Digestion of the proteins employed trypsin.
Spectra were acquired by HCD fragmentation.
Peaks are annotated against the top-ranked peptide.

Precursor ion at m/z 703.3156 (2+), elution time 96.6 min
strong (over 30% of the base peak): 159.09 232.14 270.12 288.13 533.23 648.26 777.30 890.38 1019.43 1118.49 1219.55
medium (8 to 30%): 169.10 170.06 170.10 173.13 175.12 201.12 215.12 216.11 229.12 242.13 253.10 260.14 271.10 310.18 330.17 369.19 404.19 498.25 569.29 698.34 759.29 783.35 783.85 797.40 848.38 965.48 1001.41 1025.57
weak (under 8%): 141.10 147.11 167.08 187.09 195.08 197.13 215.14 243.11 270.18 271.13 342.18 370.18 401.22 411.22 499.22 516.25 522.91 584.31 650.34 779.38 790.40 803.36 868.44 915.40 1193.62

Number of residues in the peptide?
12 amino acid residues.

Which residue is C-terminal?
Arginine (R).

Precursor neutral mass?
1404.617 Da, obtained as 2 × (m/z − 1.00728).

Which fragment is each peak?
175.12: y1 +R, 232.14: y2 +G, 404.19: y4 +GD, 533.23: y5 +E, 648.26: y6 +D, 777.30: y7 +E, 890.38: y8 +L, 1019.43: y9 +E, 1118.49: y10 +V, 1219.55: y11 +T, 288.13: b2 +WT, 516.25: b4 +VE, 759.29: y7-H2O, 1001.41: y9-H2O, 270.12: b2-H2O, 369.19: b3-H2O, 260.14: a2, 173.13: int(TV-CO), 201.12: int(TV), 229.12: int(VE), 330.17: int(TVE), 159.09: imm W

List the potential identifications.
* WTVELEDEGDGR (very high)

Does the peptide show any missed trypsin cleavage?
Missed cleavages: none.

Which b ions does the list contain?
b2 and b4.

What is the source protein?
Uncharacterized protein (B9G79_15370, A0A1Z3NBJ0, Bdellovibrio bacteriovorus), residues 75 to 86.

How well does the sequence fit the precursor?
A theoretical m/z of 703.3151 puts the error at +0.6 ppm.